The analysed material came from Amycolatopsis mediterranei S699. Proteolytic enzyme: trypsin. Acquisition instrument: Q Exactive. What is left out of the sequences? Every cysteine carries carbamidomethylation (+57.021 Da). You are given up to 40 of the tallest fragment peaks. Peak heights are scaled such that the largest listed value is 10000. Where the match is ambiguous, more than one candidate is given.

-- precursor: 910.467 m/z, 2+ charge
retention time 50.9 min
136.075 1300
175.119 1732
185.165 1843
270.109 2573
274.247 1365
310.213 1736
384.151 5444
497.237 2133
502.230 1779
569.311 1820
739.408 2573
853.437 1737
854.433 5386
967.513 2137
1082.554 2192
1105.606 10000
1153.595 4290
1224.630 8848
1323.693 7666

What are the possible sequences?
NPGDIVAADIDGIVHSAR [0.99]

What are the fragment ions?
1224.630  y12
1323.693  y13
384.151  b4
854.433  y8
1153.595  y11
270.109  int PGD
739.408  y7
1082.554  y10
967.513  y9
497.237  b5
569.311  y5
853.437  y17²⁺
175.119  y1